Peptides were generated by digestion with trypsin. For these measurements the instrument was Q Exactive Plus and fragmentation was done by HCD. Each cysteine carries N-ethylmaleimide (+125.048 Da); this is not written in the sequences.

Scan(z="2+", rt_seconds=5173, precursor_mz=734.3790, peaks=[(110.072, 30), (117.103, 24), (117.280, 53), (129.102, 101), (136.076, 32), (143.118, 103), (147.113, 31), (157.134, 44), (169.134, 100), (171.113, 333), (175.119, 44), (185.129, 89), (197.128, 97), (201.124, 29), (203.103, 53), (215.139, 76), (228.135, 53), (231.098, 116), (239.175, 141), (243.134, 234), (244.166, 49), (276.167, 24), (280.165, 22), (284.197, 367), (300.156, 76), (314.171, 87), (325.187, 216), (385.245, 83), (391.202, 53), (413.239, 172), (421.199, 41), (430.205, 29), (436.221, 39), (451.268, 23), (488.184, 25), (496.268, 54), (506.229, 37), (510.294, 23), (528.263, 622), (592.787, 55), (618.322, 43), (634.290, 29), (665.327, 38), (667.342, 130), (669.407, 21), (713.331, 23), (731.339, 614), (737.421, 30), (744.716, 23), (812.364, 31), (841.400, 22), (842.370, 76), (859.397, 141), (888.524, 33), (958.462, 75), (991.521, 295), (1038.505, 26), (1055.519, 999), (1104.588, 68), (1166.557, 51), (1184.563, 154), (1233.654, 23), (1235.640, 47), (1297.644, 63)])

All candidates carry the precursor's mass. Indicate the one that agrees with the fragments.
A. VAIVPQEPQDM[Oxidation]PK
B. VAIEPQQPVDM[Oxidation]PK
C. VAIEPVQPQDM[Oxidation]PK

C, peptide VAIEPVQPQDM[Oxidation]PK.

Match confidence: almost certain
Fragment annotation: 147.113 -> y1; 244.166 -> y2; 391.202 -> y3; 506.229 -> y4; 634.290 -> y5; 731.339 -> y6; 859.397 -> y7; 430.205 -> y7++; 958.462 -> y8; 1055.519 -> y9; 528.263 -> y9++; 1184.563 -> y10; 592.787 -> y10++; 1297.644 -> y11; 171.113 -> b2; 284.197 -> b3; 413.239 -> b4; 510.294 -> b5; 737.421 -> b7; 129.102 -> y1-H2O; 667.342 -> y6-CH4SO; 713.331 -> y6-H2O; 842.370 -> y7-NH3; 421.199 -> y7-H2O++; 991.521 -> y9-CH4SO; 1038.505 -> y9-NH3; 496.268 -> y9-CH4SO++; 1166.557 -> y10-H2O; 1233.654 -> y11-CH4SO; 143.118 -> a2; 385.245 -> a4; 157.134 -> AI-CO internal; 169.134 -> PV-CO internal; 185.129 -> AI internal; 197.128 -> PV internal; 215.139 -> IE-CO internal; 228.135 -> VQ internal; 243.134 -> IE internal; 314.171 -> AIE internal; 325.187 -> PVQ internal; 488.184 -> PQDM[Oxidation] internal; 665.327 -> PVQPQD internal